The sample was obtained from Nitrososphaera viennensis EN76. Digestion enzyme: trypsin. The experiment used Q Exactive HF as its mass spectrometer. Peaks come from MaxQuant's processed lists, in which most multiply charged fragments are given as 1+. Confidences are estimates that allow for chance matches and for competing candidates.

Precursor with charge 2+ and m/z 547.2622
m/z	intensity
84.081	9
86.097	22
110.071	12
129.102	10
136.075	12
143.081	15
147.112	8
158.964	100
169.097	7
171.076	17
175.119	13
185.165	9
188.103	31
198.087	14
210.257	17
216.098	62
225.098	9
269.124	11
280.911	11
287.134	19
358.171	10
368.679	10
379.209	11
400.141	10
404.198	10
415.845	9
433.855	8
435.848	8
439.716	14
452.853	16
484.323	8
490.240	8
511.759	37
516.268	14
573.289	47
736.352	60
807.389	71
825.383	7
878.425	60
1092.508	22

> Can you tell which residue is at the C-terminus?
Arginine, R.

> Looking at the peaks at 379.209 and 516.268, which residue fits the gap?
The residue matching the gap of 137.059 is histidine (H), residue mass 137.059.

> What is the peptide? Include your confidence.
- NTAAYGHFGR, 99%

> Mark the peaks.
807.389 → y(7)
216.098 → b(2)
878.425 → y(8)
736.352 → y(6)
573.289 → y(5)
188.103 → a(2)
287.134 → b(3)
143.081 → int(AA)
198.087 → b(2)-18
439.716 → y(8)^2
516.268 → y(4)
175.119 → y(1)
110.071 → Imm-H
136.075 → Imm-Y
269.124 → b(3)-18
379.209 → y(3)
404.198 → y(7)^2
368.679 → y(6)^2
358.171 → b(4)
490.240 → y(9)^2

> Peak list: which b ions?
b2, b3 and b4.